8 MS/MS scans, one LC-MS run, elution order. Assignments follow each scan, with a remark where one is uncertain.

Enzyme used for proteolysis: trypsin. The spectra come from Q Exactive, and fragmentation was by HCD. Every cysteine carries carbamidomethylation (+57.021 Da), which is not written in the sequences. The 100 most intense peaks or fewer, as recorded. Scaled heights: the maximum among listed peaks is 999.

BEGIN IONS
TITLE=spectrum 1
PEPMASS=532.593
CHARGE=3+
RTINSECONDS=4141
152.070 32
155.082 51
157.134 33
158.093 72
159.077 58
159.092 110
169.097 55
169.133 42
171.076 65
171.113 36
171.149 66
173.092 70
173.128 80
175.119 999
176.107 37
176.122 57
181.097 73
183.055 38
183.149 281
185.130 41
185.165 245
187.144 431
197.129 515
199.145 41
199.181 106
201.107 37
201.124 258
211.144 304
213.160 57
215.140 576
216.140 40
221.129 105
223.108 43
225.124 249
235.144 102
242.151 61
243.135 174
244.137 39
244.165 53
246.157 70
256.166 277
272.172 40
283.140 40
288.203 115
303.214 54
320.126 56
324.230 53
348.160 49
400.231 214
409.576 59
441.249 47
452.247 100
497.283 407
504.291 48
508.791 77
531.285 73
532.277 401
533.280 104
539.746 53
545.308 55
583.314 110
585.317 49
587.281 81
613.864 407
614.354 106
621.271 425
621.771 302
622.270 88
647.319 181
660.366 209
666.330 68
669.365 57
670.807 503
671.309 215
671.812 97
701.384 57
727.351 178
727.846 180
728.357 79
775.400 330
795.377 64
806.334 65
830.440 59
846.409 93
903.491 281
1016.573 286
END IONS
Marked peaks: 175.119 [y1] | 246.157 [y2] | 400.231 [y4] | 497.283 [y5] | 539.746 [y10++] | 621.271 [y11++] | 670.807 [y12++] | 727.351 [y13++] | 256.166 [b3] | 158.093 [y1-NH3] | 176.122 [y1 isotope] | 621.771 [y11++ isotope] | 622.270 [y11++ 2nd isotope] | 671.309 [y12++ isotope] | 671.812 [y12++ 2nd isotope]
Possible identities:
  AALVYGQMNEPPGAR with a sodium ion in place of a proton (+21.982 Da) (unlocalised) (confidence 90%)

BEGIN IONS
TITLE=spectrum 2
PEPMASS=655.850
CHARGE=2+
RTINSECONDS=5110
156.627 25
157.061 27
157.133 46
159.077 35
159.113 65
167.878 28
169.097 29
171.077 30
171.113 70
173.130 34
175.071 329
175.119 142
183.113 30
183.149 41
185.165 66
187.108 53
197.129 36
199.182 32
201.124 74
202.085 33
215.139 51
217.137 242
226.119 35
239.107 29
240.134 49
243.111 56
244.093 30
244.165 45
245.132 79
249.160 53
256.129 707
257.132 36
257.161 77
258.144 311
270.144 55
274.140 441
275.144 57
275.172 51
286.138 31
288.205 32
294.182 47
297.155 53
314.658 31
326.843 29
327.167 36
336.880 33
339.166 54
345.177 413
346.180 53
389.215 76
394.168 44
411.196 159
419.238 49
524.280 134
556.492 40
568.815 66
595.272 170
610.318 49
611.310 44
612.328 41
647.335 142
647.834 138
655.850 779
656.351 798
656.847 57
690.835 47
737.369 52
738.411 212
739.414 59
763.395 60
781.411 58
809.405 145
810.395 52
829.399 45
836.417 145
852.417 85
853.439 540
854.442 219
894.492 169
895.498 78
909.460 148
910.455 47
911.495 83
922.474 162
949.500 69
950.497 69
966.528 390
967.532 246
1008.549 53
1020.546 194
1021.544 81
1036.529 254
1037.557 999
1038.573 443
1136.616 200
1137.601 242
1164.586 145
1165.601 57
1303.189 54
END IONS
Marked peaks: 275.172 [y2] | 389.215 [y3] | 853.439 [y7] | 966.528 [y8] | 1037.557 [y9] | 1136.616 [y10] | 568.815 [y10++] | 612.328 [y11++] | 175.071 [b2] | 274.140 [b3] | 345.177 [b4] | 595.272 [b6] | 809.405 [b8] | 922.474 [b9] | 1036.529 [b10] | 1164.586 [b11] | 257.161 [y2-H2O] | 258.144 [y2-NH3] | 836.417 [y7-NH3] | 949.500 [y8-NH3] | 1020.546 [y9-NH3] | 157.061 [b2-H2O] | 256.129 [b3-H2O] | 327.167 [b4-H2O] | 781.411 [a8] | 894.492 [a9] | 647.335 [parent-NH3++] | 655.850 [parent++] | 159.113 [internal SV-CO] | 169.097 [internal SV-H2O] | 171.113 [internal VA] | 187.108 [internal SV] | 197.129 [internal TI-H2O] | 215.139 [internal TI] | 243.111 [internal NQ] | 257.132 [b3-H2O isotope] | 275.144 [b3 isotope] | 346.180 [b4 isotope] | 647.834 [parent-NH3++ isotope] | 656.351 [parent++ isotope] | 656.847 [parent++ 2nd isotope] | 854.442 [y7 isotope] | 895.498 [a9 isotope] | 950.497 [y8-NH3 isotope] | 967.532 [y8 isotope] | 1021.544 [y9-NH3 isotope]
Possible identities:
  SSVAIDTIINQK, carrying a sodium ion in place of a proton (+21.982 Da) at an undetermined site (confidence 90%)

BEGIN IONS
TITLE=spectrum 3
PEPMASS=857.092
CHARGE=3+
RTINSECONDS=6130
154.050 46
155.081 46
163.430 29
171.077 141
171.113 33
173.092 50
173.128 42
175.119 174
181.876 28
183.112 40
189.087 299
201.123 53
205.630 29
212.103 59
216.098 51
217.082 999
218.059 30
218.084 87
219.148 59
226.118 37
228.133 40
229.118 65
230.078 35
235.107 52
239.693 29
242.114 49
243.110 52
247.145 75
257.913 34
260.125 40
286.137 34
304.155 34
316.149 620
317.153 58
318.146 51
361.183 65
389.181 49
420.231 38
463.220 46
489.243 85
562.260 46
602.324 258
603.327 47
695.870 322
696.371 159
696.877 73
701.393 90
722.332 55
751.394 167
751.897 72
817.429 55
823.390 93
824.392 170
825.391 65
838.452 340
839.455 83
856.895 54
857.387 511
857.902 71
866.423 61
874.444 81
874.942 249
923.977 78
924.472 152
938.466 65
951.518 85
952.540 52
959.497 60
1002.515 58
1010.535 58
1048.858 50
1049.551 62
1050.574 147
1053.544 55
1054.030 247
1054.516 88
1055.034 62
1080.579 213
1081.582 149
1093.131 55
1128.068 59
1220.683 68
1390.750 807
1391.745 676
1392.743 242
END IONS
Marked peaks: 175.119 [y1] | 361.183 [y3] | 489.243 [y4] | 602.324 [y5] | 701.393 [y6] | 838.452 [y7] | 951.518 [y8] | 1080.579 [y9] | 1390.750 [y12] | 695.870 [y12++] | 874.444 [y15++] | 923.977 [y16++] | 959.497 [y17++] | 1053.544 [y19++] | 217.082 [b2] | 316.149 [b3] | 463.220 [b4] | 722.332 [b7] | 751.394 [y13-NH3++] | 189.087 [a2] | 155.081 [internal TA-H2O] | 171.113 [internal AV] | 173.092 [internal TA] | 201.123 [internal EV-CO] | 212.103 [internal PN] | 219.148 [internal VF-CO] | 226.118 [internal QP] | 229.118 [internal EV] | 230.078 [internal DN] | 235.107 [internal FS] | 242.114 [internal STA-H2O] | 243.110 [internal NQ] | 247.145 [internal VF] | 260.125 [internal STA] | 286.137 [internal AVD] | 218.084 [b2 isotope] | 317.153 [b3 isotope] | 603.327 [y5 isotope] | 696.371 [y12++ isotope] | 696.877 [y12++ 2nd isotope] | 751.897 [y13-NH3++ isotope] | 839.455 [y7 isotope] | 874.942 [y15++ isotope] | 924.472 [y16++ isotope] | 1081.582 [y9 isotope] | 1391.745 [y12 isotope] | 1392.743 [y12 2nd isotope]
Possible identities:
  SEVFSTAVDNQPNVEIHVLQGER isolated at M+1 (confidence 60%)
  SEVFSTAVDN[+0.9840]QPNVEIHVLQGER (confidence 20%)
  SEVFSTAVDNQ[+0.9840]PNVEIHVLQGER (confidence 10%)

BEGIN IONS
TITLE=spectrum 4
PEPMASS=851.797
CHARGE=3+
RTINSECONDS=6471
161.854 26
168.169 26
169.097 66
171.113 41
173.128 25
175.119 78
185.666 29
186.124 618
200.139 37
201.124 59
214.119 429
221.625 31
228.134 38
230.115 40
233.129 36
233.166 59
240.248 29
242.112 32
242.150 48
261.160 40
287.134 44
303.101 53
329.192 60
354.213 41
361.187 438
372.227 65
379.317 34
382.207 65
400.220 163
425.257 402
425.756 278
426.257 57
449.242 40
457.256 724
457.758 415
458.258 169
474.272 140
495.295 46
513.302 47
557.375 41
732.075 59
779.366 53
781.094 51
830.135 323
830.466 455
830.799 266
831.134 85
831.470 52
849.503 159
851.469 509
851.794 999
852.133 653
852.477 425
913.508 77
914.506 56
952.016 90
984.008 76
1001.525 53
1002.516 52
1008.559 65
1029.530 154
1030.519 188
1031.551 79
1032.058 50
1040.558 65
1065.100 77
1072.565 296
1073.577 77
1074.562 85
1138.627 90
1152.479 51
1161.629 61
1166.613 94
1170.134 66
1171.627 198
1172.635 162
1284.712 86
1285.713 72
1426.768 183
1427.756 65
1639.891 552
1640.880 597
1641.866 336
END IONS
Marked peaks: 175.119 [y1] | 329.192 [y3] | 913.508 [y8] | 457.256 [y8++] | 1170.134 [y21++] | 214.119 [b2] | 361.187 [b3] | 474.272 [b4] | 1639.891 [b15] | 400.220 [y7-NH3++] | 849.503 [y8-CH4SO] | 425.257 [y8-CH4SO++] | 1031.551 [y19-NH3++] | 1161.629 [y21-NH3++] | 952.016 [b18-H2O++] | 186.124 [a2] | 830.135 [parent-CH4SO+++] | 851.469 [parent+++] | 169.097 [internal PA] | 171.113 [internal IG] | 230.115 [internal GAT] | 233.166 [internal FI-CO] | 242.150 [internal IGA] | 261.160 [internal FI] | 287.134 [internal ATN] | 425.756 [y8-CH4SO++ isotope] | 426.257 [y8-CH4SO++ 2nd isotope] | 457.758 [y8++ isotope] | 458.258 [y8++ 2nd isotope] | 830.466 [parent-CH4SO+++ isotope] | 830.799 [parent-CH4SO+++ 2nd isotope] | 831.134 [parent-CH4SO+++ 3rd isotope] | 914.506 [y8 isotope] | 1032.058 [y19-NH3++ isotope] | 1640.880 [b15 isotope]
Possible identities:
  NVFIIGATNRPDIIDPALM[+15.9949]RPGR isolated at M+1 (confidence 65%)
  NVFIIGATN[+0.9840]RPDIIDPALM[+15.9949]RPGR (confidence 15%)
The 1 Da shift has two readings: isotope or deamidation.

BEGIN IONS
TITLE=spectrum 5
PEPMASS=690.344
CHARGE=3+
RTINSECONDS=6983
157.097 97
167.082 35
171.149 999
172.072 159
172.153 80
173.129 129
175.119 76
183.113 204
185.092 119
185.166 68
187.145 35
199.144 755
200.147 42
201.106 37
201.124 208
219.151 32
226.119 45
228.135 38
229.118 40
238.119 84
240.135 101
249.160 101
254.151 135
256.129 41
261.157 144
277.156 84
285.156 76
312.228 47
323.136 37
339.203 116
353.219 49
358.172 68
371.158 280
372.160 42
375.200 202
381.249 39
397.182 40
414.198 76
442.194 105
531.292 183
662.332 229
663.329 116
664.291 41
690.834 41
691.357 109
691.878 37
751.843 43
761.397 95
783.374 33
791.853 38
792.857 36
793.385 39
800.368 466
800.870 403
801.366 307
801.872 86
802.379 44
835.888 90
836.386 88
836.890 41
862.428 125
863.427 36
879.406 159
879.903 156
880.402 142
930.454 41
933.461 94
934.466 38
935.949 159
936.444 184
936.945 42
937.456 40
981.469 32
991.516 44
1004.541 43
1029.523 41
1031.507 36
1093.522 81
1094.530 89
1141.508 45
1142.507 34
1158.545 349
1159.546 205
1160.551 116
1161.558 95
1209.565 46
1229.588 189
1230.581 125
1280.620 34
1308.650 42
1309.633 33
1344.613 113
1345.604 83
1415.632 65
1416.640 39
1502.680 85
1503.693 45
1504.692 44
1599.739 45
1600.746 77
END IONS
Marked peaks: 261.157 [y2] | 375.200 [y3] | 531.292 [y5] | 662.332 [y6] | 761.397 [y7] | 1344.613 [y12] | 1415.632 [y13] | 1502.680 [y14] | 751.843 [y14++] | 1599.739 [y15] | 800.368 [y15++] | 835.888 [y16++] | 879.406 [y17++] | 935.949 [y18++] | 199.144 [b2] | 312.228 [b3] | 862.428 [b9] | 933.461 [b10] | 1308.650 [b13] | 358.172 [y3-NH3] | 664.291 [y12-NH3++] | 791.853 [y15-NH3++] | 381.249 [b4-H2O] | 171.149 [a2] | 157.097 [internal GV] | 167.082 [internal PS-H2O] | 173.129 [internal IS-CO] | 183.113 [internal IS-H2O] | 185.092 [internal PS] | 201.124 [internal IS] | 238.119 [internal SAP-H2O] | 256.129 [internal SAP] | 172.153 [a2 isotope] | 200.147 [b2 isotope] | 800.870 [y15++ isotope] | 801.366 [y15++ 2nd isotope] | 801.872 [y15++ 3rd isotope] | 836.386 [y16++ isotope] | 836.890 [y16++ 2nd isotope] | 863.427 [b9 isotope] | 879.903 [y17++ isotope] | 880.402 [y17++ 2nd isotope] | 934.466 [b10 isotope] | 936.444 [y18++ isotope] | 936.945 [y18++ 2nd isotope] | 1416.640 [y13 isotope] | 1503.693 [y14 isotope] | 1504.692 [y14 2nd isotope] | 1600.746 [y15 isotope]
Possible identities:
  VVISAPSADAPMFVMGVNNK with a sodium ion in place of a proton (+21.982 Da); the site is not settled (confidence 90%)

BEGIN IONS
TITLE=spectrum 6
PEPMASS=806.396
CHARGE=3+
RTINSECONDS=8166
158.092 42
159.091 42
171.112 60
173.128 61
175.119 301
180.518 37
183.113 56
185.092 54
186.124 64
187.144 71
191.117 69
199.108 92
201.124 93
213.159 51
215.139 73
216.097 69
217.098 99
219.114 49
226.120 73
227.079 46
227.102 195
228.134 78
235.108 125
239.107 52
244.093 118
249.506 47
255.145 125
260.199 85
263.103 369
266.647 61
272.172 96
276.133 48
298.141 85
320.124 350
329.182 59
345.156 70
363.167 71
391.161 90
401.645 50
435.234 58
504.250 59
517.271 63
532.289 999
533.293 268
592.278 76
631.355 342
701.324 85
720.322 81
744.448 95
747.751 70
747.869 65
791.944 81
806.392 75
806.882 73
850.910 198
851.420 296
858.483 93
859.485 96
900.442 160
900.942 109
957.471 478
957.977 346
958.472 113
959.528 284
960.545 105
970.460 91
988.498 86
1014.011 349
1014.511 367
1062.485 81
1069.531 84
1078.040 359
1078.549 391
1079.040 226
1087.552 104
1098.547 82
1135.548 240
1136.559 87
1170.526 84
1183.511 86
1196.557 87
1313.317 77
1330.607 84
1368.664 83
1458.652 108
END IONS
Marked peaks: 175.119 [y1] | 272.172 [y2] | 435.234 [y3] | 532.289 [y4] | 266.647 [y4++] | 631.355 [y5] | 744.448 [y6] | 858.483 [y7] | 959.528 [y8] | 850.910 [y14++] | 900.442 [y15++] | 957.471 [y16++] | 1014.011 [y17++] | 1078.040 [y19++] | 1135.548 [y20++] | 263.103 [b2] | 320.124 [b3] | 391.161 [b4] | 504.250 [b5] | 1183.511 [b11] | 1330.607 [b12] | 1458.652 [b13] | 158.092 [y1-NH3] | 255.145 [y2-NH3] | 1069.531 [y19-NH3++] | 235.108 [a2] | 363.167 [a4] | 806.392 [parent+++] | 173.128 [internal VT-CO] | 183.113 [internal VT-H2O] | 201.124 [internal VT] | 213.159 [internal LV] | 216.097 [internal TN] | 228.134 [internal LN] | 244.093 [internal DGA] | 276.133 [internal FQ] | 329.182 [internal TNL] | 533.293 [y4 isotope] | 851.420 [y14++ isotope] | 859.485 [y7 isotope] | 900.942 [y15++ isotope] | 957.977 [y16++ isotope] | 958.472 [y16++ 2nd isotope] | 1014.511 [y17++ isotope] | 1078.549 [y19++ isotope]
Possible identities:
  FDGALNVDVTEFQTNLVPYPR + a sodium ion in place of a proton (+21.982 Da) (site open) (confidence 65%)
  FDGAINVDVTEFQTNLVPYPR with a sodium ion in place of a proton (+21.982 Da); the site is not settled (confidence 25%)
Leucine and isoleucine cannot be told apart here.

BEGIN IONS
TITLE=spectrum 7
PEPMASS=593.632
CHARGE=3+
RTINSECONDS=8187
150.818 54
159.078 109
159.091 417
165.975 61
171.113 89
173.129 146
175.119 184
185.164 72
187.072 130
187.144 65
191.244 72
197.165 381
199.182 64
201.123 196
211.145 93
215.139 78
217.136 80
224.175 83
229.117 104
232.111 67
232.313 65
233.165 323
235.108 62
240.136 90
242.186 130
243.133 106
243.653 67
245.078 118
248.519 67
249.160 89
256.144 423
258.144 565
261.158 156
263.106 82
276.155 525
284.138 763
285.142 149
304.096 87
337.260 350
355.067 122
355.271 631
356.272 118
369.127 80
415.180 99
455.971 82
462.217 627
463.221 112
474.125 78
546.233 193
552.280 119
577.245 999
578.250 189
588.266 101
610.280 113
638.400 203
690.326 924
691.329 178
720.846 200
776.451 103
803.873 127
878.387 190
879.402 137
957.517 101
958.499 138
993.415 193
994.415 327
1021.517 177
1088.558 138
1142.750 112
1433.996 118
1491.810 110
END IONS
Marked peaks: 276.155 [y2] | 462.217 [y4] | 577.245 [y5] | 690.326 [y6] | 878.387 [y8] | 993.415 [y9] | 242.186 [b2] | 355.271 [b3] | 638.400 [b5] | 957.517 [b8] | 1088.558 [b9] | 258.144 [y2-H2O] | 224.175 [b2-H2O] | 337.260 [b3-H2O] | 159.078 [internal DA-CO] | 187.072 [internal DA] | 201.123 [internal LD-CO] | 211.145 [internal LP] | 229.117 [internal LD] | 245.078 [internal DE] | 256.144 [internal PW-CO] | 284.138 [internal PW] | 304.096 [internal DGM] | 415.180 [internal LDAD] | 546.233 [internal PWFD] | 159.091 [imm(W)] | 285.142 [internal PW isotope] | 356.272 [b3 isotope] | 463.221 [y4 isotope] | 578.250 [y5 isotope] | 691.329 [y6 isotope] | 994.415 [y9 isotope]
Possible identities:
  KLLPWFDGMLDADEK isolated at M+1 (confidence 99%)

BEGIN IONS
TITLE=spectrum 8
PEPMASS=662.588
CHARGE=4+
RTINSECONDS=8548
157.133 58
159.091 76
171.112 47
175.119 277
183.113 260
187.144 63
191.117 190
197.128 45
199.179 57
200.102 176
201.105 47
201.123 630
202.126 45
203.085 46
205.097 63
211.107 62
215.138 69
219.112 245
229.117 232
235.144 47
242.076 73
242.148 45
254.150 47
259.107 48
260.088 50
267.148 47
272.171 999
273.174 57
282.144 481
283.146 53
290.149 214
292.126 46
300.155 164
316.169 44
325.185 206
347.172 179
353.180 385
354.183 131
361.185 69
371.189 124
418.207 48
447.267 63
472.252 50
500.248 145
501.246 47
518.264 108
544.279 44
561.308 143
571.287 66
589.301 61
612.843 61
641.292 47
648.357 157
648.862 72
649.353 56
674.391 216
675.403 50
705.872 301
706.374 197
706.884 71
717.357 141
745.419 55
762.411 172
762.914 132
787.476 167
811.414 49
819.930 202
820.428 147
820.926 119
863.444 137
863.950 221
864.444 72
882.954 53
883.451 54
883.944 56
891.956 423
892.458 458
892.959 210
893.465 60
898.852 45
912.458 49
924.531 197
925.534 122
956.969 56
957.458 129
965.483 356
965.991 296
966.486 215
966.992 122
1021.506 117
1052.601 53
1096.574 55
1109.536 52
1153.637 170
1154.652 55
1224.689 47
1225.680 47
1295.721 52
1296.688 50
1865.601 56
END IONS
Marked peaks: 447.267 [y4] | 561.308 [y5] | 674.391 [y6] | 787.476 [y7] | 924.531 [y8] | 1052.601 [y9] | 1153.637 [y10] | 1224.689 [y11] | 612.843 [y11++] | 1295.721 [y12] | 648.357 [y12++] | 705.872 [y13++] | 762.411 [y14++] | 819.930 [y15++] | 863.444 [y16++] | 891.956 [y17++] | 965.483 [y18++] | 229.117 [b2] | 300.155 [b3] | 371.189 [b4] | 518.264 [b5] | 589.301 [b6] | 717.357 [b7] | 544.279 [y5-NH3] | 811.414 [y15-NH3++] | 882.954 [y17-H2O++] | 956.969 [y18-NH3++] | 211.107 [b2-H2O] | 282.144 [b3-H2O] | 353.180 [b4-H2O] | 500.248 [b5-H2O] | 571.287 [b6-H2O] | 201.123 [a2] | 171.112 [internal VA] | 191.117 [internal AF-CO] | 200.102 [internal AQ] | 205.097 [internal FG] | 219.112 [internal AF] | 242.076 [internal GSD-H2O] | 242.148 [internal VAA] | 260.088 [internal GSD] | 290.149 [internal AAF] | 292.126 [internal FGS] | 347.172 [internal FAQ] | 361.185 [internal AAFA] | 418.207 [internal AFAQ] | 201.105 [internal AQ isotope] | 202.126 [a2 isotope] | 283.146 [b3-H2O isotope] | 354.183 [b4-H2O isotope] | 648.862 [y12++ isotope] | 706.374 [y13++ isotope] | 762.914 [y14++ isotope] | 820.428 [y15++ isotope] | 820.926 [y15++ 2nd isotope] | 863.950 [y16++ isotope] | 864.444 [y16++ 2nd isotope] | 883.451 [y17-H2O++ isotope] | 892.458 [y17++ isotope] | 892.959 [y17++ 2nd isotope] | 893.465 [y17++ 3rd isotope] | 925.534 [y8 isotope] | 965.991 [y18++ isotope] | 966.486 [y18++ 2nd isotope] | 966.992 [y18++ 3rd isotope]
Possible identities:
  EVAAFAQFGSDLDAATQHLLNRGSK isolated at M+1 (confidence 99%)